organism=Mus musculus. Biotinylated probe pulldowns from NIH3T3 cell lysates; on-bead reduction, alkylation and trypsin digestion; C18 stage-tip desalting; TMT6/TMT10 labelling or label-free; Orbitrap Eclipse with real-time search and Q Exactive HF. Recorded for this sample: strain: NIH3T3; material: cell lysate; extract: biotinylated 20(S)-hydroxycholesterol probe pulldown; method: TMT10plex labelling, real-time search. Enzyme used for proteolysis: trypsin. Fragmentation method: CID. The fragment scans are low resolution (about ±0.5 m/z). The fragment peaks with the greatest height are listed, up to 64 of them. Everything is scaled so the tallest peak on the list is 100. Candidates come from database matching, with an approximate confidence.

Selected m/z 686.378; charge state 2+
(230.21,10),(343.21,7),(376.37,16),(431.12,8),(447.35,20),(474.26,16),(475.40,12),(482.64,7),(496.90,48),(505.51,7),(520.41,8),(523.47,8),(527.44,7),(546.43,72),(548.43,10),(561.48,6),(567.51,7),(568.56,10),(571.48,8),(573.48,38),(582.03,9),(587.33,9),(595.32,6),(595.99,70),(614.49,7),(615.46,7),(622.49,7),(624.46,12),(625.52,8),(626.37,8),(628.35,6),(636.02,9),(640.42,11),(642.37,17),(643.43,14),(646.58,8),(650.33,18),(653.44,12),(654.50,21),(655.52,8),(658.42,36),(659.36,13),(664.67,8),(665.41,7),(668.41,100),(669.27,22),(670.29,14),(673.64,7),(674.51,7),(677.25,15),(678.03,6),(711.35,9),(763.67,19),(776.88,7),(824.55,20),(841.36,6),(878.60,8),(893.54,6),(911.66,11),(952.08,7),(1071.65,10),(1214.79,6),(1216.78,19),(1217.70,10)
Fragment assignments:
* 376.37 = y1+ +K(+229.16)
* 523.47 = y2+ +F
* 824.55 = y5+ +PGF
* 911.66 = y6+ +S
* 1071.65 = y7+ +C(+57.02)
* 548.43 = b3+ +(+229.16)-AC(+57.02)S
* 505.51 = y2-H2O+
* 653.44 = y3-NH3+
* 893.54 = y6-H2O+
* 520.41 = a3+
* 677.25 = precursor-H2O++
Candidates, best first:
1) (+229.16)-AC(+57.02)SPGFFK(+229.16), 90%
Mods: a TMT 6/10/11-plex tag on the N-terminus, carbamidomethylation on C2 and a TMT 6/10/11-plex tag on K8; Intensity explained: 13%; Cleavages seen: 5 of 7; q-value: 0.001; Protein: Ephrin type-A receptor 2 (Epha2, Q03145); Location: 276-283; Organism: Mus musculus; Observed mass: 1370.741 Da